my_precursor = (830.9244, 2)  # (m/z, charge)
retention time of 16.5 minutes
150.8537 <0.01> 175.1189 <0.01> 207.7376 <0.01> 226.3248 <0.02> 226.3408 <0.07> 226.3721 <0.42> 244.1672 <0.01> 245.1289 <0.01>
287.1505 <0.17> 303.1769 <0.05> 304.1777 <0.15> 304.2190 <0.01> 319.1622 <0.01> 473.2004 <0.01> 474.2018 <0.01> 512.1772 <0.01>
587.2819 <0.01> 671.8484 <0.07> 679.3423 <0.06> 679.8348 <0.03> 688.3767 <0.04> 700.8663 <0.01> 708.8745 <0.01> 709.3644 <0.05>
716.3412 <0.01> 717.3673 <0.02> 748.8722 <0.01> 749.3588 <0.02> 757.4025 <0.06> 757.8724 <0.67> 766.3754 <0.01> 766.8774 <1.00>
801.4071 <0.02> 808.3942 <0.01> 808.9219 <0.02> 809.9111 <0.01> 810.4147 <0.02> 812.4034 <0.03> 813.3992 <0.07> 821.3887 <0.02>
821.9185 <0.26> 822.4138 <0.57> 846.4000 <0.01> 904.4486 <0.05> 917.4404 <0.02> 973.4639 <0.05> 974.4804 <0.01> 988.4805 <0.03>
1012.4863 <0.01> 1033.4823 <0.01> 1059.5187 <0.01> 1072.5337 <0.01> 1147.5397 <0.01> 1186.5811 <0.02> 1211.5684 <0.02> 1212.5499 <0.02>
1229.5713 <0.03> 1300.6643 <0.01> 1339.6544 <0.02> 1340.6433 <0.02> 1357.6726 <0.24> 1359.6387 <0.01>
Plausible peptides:
1. FRPLNESEVNRGDK (secure, 99%)
Monoisotopic mass: 1659.8329 Da | Precursor mass error: +0.8 ppm | Matched intensity: 53% | Cleavages seen: 9 of 13 | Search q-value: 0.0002 | Protein match: Kinesin-1 heavy chain (KIF5B, P33176) | Precursor neutral mass: 1659.834 Da
Peak identities:
m/z 319.16: y3
m/z 688.38: y6
m/z 904.45: y8
m/z 1033.48: y9
m/z 1147.54: y10
m/z 1357.67: y12
m/z 679.34: y12(2+)
m/z 304.18: b2
m/z 757.40: b6
m/z 973.46: b8
m/z 1072.53: b9
m/z 1186.58: b10
m/z 671.85: b11(2+)
m/z 757.87: b13(2+)
m/z 1339.65: y12-H2O
m/z 1340.64: y12-NH3
m/z 287.15: b2-NH3
m/z 748.87: b13-H2O(2+)
m/z 749.36: b13-NH3(2+)
m/z 821.92: precursor-H2O(2+)
m/z 822.41: precursor-NH3(2+)
Likely also present: EGGGGGDAAAAEGGAGAAASR, charge 2, m/z 830.37; its peaks: y1 175.12, y9 717.37, y11 917.44, y12 988.48, y13 1059.52

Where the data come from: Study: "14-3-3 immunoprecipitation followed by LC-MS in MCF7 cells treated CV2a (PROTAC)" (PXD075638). Source species: Homo sapiens. Conditions of this sample: strain: MCF7; material: cells; extract: pan-14-3-3 immunoprecipitation. The sample was digested using trypsin. Spectra from Orbitrap Exploris 480, fragmentation method HCD.